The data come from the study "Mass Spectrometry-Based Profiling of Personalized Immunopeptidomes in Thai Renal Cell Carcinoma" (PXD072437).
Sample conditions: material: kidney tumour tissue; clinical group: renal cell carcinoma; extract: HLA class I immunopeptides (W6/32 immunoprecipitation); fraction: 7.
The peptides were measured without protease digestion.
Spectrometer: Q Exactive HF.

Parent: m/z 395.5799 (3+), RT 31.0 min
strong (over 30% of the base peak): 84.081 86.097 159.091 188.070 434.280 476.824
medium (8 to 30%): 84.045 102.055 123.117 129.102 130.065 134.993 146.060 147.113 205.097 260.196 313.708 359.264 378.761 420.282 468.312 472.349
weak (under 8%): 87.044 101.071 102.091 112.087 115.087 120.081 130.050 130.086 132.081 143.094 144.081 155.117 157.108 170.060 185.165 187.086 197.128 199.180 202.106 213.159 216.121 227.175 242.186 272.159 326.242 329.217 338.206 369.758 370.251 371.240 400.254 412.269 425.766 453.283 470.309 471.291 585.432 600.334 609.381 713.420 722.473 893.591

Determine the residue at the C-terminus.
Tryptophan [W].

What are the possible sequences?
RTLVRLQLW, probability 99%

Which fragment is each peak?
imm Q-NH3 (84.045), imm L/I (86.097), imm Q (101.071), imm R-NH3 (112.087), imm W (159.091), y1-H2O (187.086), y1 (205.097), b5 2+ (313.708), b6 2+ (370.251), b3 (371.240), b7-NH3 2+ (425.766), b7 2+ (434.280), b4-NH3 (453.283), b4 (470.309), b5-NH3 (609.381), b6-NH3 (722.473)

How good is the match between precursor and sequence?
Against the calculated m/z of 395.5803, the error is -0.9 ppm.

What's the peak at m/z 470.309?
m/z 470.309 is assigned as b4, that is, the first 4 residues (RTLV), charge 1+.

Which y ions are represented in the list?
y1.